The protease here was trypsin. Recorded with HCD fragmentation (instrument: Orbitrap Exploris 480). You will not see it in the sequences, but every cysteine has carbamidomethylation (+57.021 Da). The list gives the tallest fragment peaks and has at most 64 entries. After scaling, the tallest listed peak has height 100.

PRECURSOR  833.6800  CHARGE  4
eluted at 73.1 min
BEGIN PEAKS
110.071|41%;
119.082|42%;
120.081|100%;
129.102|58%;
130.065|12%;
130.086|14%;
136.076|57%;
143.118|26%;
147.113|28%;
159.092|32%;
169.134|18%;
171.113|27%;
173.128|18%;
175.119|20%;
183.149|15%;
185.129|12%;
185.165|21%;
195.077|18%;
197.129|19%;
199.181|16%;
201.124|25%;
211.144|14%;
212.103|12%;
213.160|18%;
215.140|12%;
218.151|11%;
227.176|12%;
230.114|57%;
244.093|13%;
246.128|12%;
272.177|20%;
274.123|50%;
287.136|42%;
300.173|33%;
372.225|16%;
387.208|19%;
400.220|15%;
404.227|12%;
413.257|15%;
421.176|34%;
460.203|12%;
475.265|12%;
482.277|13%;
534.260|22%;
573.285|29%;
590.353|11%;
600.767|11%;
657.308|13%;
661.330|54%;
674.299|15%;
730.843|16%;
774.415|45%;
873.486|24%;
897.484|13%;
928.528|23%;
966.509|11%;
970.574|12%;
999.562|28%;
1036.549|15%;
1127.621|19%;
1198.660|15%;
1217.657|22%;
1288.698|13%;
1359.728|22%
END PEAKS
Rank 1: TQGIFPTPESHDLDAHLIAAGSSLVLGEAWAK - 90%
Molecular formula: C150H231N39O47; Calculated monoisotopic mass: 3330.6885 Da; Precursor error: +0.7 ppm; Explained intensity: 53%; Cleavages seen: 13 of 31; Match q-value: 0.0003; Observed mass: 3330.691 Da; Residues whose order the peaks leave open: T1-Q2, F5-I18, G21-L24, G27-E28
Peak annotations: 147.113: y1, 218.151: y2, 404.227: y3, 475.265: y4, 661.330: y6, 774.415: y7, 873.486: y8, 1217.657: y12, 1288.698: y13, 1359.728: y14, 230.114: b2, 287.136: b3, 400.220: b4, 129.102: y1-H2O, 130.086: y1-NH3, 201.124: y2-NH3, 387.208: y3-NH3, 212.103: b2-H2O, 372.225: a4, 143.118: int. GI-CO, 171.113: int. GI, 185.129: int. IA, 185.165: int. LV-CO, 199.181: int. LI-CO, 213.160: int. LV, 227.176: int. LI, 110.071: immonium H, 120.081: immonium F, 159.092: immonium W